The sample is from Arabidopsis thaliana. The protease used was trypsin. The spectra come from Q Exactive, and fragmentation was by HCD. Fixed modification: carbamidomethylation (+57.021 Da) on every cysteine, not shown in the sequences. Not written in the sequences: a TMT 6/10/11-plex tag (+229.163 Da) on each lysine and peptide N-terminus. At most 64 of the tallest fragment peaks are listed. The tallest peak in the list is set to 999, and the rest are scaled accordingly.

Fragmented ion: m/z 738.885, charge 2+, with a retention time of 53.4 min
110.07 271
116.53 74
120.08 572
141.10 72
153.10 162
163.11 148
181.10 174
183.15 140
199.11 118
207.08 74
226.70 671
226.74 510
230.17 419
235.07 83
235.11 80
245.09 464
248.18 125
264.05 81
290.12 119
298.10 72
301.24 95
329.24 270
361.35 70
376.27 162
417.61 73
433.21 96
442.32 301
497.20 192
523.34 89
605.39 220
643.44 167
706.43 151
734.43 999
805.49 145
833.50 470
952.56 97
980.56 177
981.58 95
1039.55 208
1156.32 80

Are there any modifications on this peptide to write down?
Yes, the peptide bears oxidation on M8.

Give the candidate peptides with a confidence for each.
VLYEVFPM[+15.9949]SF [0.99]

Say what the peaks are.
Imm-F	120.08
tag ion	230.17
y2-H2O	235.11
a1	301.24
b1	329.24
y4-CH4SO	433.21
b2	442.32
y4	497.20
b3	605.39
a4	706.43
b4	734.43
a5	805.49
b5	833.50
a6	952.56
b6	980.56
b6 isotope	981.58

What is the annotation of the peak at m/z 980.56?
That peak, m/z 980.56, is b6: the first 6 residues (VLYEVF), charge 1+.

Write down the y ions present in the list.
y4.